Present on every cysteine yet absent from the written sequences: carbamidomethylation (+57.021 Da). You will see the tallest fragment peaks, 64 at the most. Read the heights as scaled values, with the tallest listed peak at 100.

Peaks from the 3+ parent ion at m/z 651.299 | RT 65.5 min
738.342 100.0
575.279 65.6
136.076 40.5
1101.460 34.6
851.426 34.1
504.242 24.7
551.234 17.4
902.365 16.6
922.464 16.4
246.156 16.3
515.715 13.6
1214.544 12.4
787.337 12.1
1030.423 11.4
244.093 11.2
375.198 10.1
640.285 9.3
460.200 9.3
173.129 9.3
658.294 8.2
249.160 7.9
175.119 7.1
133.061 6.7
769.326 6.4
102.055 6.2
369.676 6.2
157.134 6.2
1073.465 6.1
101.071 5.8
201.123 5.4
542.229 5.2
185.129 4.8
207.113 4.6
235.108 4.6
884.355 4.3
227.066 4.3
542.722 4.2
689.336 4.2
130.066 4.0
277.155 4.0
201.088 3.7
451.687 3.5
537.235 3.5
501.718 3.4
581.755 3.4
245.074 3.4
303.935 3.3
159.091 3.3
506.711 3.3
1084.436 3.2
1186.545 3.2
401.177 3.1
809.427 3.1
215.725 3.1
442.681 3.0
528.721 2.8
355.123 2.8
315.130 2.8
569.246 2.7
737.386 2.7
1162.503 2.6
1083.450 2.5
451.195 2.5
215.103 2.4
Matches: {"EDRWAEDQALYAEEAR": "near certain, 99%"}
Molecular formula: C83H122N24O31; Calculated mass: 1950.8708 Da; Bonds covered: 13 of 15; Order taken from the database: E1-D2, W4-A5
Fragment matches:
- imm Q, 101.071
- a1+, 102.055
- imm Y, 136.076
- int(AL-CO), 157.134
- imm W, 159.091
- y1+, 175.119
- int(AL), 185.129
- int(AE), 201.088
- int(YA-CO), 207.113
- b2-H2O+, 227.066
- int(YA), 235.108
- int(DQ), 244.093
- b2+, 245.074
- y2+, 246.156
- int(LY-CO), 249.160
- int(LY), 277.155
- int(DQA), 315.130
- y6++, 369.676
- y3+, 375.198
- b3+, 401.177
- b7-H2O++, 442.681
- b7++, 451.687
- y4+, 504.242
- b8-H2O++, 506.711
- b8++, 515.715
- b9-H2O++, 542.229
- b9-NH3++, 542.722
- b9++, 551.234
- b4-H2O+, 569.246
- y5+, 575.279
- b5-H2O+, 640.285
- b5+, 658.294
- y6+, 738.342
- b6-H2O+, 769.326
- b6+, 787.337
- y7+, 851.426
- b7-H2O+, 884.355
- b7+, 902.365
- y8+, 922.464
- b8+, 1030.423
- a9+, 1073.465
- b9-H2O+, 1083.450
- b9-NH3+, 1084.436
- b9+, 1101.460
- a10+, 1186.545
- b10+, 1214.544

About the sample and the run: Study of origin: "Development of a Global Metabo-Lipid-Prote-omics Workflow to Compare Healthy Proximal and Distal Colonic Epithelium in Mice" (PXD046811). This sample is of Mus musculus origin. Experimental condition: genotype: wild type; health: healthy. Cleavage enzyme: trypsin. Instrument = Q Exactive HF-X; fragmentation = HCD.